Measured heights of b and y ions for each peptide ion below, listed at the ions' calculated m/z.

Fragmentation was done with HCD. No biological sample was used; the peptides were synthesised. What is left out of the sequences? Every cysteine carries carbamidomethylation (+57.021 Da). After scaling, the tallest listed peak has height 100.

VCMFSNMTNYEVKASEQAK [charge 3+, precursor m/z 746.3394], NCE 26
989.456, 100 = y17++
923.936, 65 = y16++
260.106, 62 = b2
850.401, 50 = y15++
391.147, 18 = b3
806.885, 17 = y14++
684.344, 15 = y12++
633.320, 10 = y6
749.864, 9 = y13++
1069.471, 9 = y18++
761.415, 8 = y7
860.484, 5 = y8
147.113, 4 = y1
562.283, 4 = y5
1367.680, 4 = y12
576.798, 3 = y10++
1266.632, 3 = y11
538.215, 1 = b4

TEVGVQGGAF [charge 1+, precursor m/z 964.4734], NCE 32
387.187, 100 = b4
231.098, 96 = b2
479.225, 43 = y5
486.256, 34 = b5
330.166, 31 = b3
166.086, 21 = y1
351.166, 19 = y4
237.123, 11 = y2
578.293, 8 = y6
294.145, 6 = y3
635.315, 6 = y7
671.336, 6 = b7
734.383, 6 = y8
614.314, 5 = b6
728.357, 3 = b8
799.394, 3 = b9

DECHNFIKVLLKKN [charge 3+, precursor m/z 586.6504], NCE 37
803.278, 100 = b6
261.156, 73 = y2
656.209, 67 = b5
133.061, 61 = y1
615.419, 45 = y5
916.362, 45 = b7
389.251, 40 = y3
245.077, 33 = b2
714.487, 33 = y6
502.335, 30 = y4
842.582, 22 = y7
542.166, 21 = b4
572.266, 18 = b9++
421.795, 10 = y7++
677.422, 8 = y11++
308.213, 7 = y5++
357.747, 7 = y6++
405.107, 6 = b3
1044.457, 6 = b8
402.142, 5 = b6++
608.892, 5 = y10++
757.437, 5 = y12++
628.808, 4 = b10++
1216.778, 4 = y10

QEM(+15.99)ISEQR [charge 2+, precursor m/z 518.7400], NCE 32
519.252, 100 = y4
632.336, 41 = y5
303.178, 30 = y2
779.372, 20 = y6
432.220, 17 = y3
175.119, 10 = y1
258.108, 7 = b2
405.144, 4 = b3
908.414, 4 = y7
390.189, 2 = y6++

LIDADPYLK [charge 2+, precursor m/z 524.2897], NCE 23
821.404, 100 = y7
227.175, 37 = b2
520.313, 15 = y4
706.377, 8 = y6
934.488, 8 = y8
342.202, 7 = b3
467.748, 5 = y8++
635.340, 4 = y5
528.266, 3 = b5
147.113, 2 = y1
413.239, 1 = b4